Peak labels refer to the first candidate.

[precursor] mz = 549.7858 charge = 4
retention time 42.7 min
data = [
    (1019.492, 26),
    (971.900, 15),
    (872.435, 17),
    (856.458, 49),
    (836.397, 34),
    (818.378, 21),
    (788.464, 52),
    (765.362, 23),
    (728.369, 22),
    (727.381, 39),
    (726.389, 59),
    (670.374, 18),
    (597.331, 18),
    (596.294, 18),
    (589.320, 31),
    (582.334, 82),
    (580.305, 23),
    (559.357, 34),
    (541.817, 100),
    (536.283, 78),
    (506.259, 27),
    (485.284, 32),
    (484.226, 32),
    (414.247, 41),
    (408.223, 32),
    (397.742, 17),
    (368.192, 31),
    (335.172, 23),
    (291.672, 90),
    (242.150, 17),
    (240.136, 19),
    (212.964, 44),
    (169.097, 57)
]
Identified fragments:
414.247,y4
485.284,y5 +A
582.334,y6 +P
291.672,y6++
726.389,y8 +GS
589.320,y13++
169.097,b2 +PA
408.223,b5 +PAA
536.283,b6 +Q
1019.492,b11
240.136,int. APA
368.192,int. PAAQ
484.226,int. PPAM(ox)A
ID: PAPAAQPPAM(ox)APPSAVGSPAAAPR
ID confidence: 0.80
Observed mass: 2195.114 Da

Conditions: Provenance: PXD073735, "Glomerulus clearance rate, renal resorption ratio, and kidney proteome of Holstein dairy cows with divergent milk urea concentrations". This one is from Bos taurus. Sample details: strain: German Holstein; material: kidney cortex and medulla; medium: total mixed ration, 15% crude protein. The digest was prepared with trypsin. The instrument was Q Exactive HF.